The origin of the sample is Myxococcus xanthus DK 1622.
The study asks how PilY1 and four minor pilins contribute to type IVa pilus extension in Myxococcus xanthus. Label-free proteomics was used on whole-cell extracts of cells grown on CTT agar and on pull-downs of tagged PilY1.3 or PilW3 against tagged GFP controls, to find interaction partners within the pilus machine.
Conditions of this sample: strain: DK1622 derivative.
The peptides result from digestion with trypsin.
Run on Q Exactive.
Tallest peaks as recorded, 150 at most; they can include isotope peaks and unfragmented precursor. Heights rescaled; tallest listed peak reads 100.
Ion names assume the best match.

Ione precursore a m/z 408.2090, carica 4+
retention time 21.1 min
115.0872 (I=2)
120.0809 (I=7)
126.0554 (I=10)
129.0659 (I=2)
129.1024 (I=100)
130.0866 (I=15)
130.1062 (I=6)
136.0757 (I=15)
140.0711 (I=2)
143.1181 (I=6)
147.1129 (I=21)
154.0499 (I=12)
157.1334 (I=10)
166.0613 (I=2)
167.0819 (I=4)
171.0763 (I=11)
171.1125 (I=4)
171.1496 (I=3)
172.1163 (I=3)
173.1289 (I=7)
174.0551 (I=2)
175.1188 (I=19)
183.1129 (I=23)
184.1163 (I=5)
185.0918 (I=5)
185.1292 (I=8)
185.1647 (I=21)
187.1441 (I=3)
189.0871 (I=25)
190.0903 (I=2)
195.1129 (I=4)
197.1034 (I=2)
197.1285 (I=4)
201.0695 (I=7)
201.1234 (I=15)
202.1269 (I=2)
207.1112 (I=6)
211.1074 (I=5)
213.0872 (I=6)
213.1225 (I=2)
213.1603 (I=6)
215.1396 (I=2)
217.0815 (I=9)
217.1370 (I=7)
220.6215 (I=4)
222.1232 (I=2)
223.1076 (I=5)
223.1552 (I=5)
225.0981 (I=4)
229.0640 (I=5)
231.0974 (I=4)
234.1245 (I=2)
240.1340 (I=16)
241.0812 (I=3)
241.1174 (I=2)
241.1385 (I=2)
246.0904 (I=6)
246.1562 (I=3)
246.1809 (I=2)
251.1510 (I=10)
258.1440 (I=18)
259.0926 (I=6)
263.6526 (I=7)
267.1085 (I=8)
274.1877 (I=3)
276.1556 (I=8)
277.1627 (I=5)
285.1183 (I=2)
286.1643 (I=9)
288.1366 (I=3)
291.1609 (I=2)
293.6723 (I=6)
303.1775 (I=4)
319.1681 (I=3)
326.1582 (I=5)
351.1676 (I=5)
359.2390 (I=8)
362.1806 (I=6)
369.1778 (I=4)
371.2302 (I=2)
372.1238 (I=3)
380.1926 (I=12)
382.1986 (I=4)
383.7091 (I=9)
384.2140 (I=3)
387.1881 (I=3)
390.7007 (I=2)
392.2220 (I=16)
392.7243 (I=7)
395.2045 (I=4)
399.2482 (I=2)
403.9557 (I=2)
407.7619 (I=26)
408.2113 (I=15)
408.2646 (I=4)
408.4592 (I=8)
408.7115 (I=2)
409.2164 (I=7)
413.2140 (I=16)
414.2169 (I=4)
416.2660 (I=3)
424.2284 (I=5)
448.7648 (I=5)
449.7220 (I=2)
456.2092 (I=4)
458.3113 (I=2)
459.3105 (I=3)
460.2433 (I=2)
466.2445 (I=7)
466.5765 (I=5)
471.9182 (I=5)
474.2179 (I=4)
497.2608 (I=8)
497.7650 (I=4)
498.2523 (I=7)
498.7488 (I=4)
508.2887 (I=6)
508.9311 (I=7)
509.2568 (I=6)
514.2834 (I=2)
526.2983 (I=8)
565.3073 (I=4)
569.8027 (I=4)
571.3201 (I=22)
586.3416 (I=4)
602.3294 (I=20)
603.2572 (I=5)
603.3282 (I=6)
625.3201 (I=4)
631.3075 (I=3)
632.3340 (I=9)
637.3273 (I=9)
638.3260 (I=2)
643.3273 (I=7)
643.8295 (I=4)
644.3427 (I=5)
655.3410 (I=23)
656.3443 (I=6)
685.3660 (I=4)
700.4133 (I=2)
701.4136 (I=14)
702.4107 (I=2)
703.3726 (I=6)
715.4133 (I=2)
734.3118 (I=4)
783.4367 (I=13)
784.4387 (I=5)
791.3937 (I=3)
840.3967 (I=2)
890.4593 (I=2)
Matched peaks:
y1 +K	147.1129
y2 +E	276.1556
y3 +H	413.2140
y3^2	207.1112
y4 +L	526.2983
y4^2	263.6526
y5 +E	655.3410
y6 +K	783.4367
y6^2	392.2220
y7^2 +I	448.7648
y8^2 +M	514.2834
y10^2 +EE	643.3273
y11^3 +K	471.9182
b2 +SE	217.0815
b4 +KE	474.2179
b5 +E	603.2572
y1-18	129.1024
y1-17	130.0866
y2-18	258.1440
y3-18	395.2045
y4-18	508.2887
y5-18	637.3273
y5-18^2	319.1681
y6-17^2	383.7091
y9-18^2	569.8027
b4-18	456.2092
a2	189.0871
precursor-17^4	403.9557
precursor^4	408.2113
int ELH-18	362.1806
int EKE-18	369.1778
int IKE	371.2302
int ELH	380.1926
int EKE	387.1881
y1-18 M+1	130.1062
a2 M+1	190.0903
y6-17^2 M+1	384.2140
y6^2 M+1	392.7243
precursor^4 M+1	408.4592
precursor^4 M+2	408.7115
y3 M+1	414.2169
y5-18 M+1	638.3260
y10^2 M+1	643.8295
y5 M+1	656.3443
y6 M+1	784.4387
Matches: {"SEKEEMIKELHEK": "confident, 99%"}
Modified residues: none
Formula: C69H116N18O25S
Monoisotopic mass: 1628.8080 Da
Precursor error: -0.7 ppm
Cleavages seen: 11 of 12
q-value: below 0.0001
Species: Myxococcus xanthus
Observed mass: 1628.807 Da